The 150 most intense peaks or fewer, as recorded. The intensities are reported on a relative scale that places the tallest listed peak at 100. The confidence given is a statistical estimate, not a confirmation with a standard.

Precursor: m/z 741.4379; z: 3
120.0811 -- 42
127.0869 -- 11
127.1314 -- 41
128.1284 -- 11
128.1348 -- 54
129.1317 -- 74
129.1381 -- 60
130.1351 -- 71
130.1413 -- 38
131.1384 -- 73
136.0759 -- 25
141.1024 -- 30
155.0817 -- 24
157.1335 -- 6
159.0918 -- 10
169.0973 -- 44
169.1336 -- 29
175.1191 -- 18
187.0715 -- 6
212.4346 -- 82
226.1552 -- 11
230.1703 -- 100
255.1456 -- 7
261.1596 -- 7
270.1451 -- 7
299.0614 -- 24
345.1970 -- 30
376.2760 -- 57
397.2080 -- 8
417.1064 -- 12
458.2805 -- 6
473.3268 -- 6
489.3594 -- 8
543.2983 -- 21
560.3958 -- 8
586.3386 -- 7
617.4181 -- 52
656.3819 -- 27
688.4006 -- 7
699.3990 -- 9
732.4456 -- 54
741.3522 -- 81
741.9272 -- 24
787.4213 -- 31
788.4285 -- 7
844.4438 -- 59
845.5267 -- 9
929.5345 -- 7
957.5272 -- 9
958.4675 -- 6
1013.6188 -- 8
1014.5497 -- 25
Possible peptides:
1) [TMT6plex]-DPTIMGIGPVPAINGALK[TMT6plex] (0.99)
Formula: C95[13C]8H174N22[15N]2O27S
Calculated mass: 2221.2910 Da
Backbone bonds with an ion: 11 of 17
From protein: 3-ketoacyl-CoA thiolase, mitochondrial (Acaa2, Q8BWT1)
Protein positions: 288-305
Neutral mass: 2221.292 Da
Specificity: one end was not made by the enzyme
Order not fixed by the main ion series: P2-T3, P9-N14
Marked peaks: 376.2760 (y1), 489.3594 (y2), 560.3958 (y3), 617.4181 (y4), 345.1970 (b1), 543.2983 (b3), 656.3819 (b4), 787.4213 (b5), 844.4438 (b6), 957.5272 (b7), 1014.5497 (b8), 929.5345 (a7), 230.1703 (tag ion), 127.1314 (reporter), 128.1284 (reporter), 128.1348 (reporter), 129.1317 (reporter), 129.1381 (reporter), 130.1351 (reporter), 130.1413 (reporter), 131.1384 (reporter), 788.4285 (b5 iso1)

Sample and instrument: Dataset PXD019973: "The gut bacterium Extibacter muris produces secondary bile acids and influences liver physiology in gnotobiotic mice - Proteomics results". Organism: Mus musculus. Conditions of this sample: material: liver. Proteins were proteolysed with trypsin. The mass spectrometer was Q Exactive HF.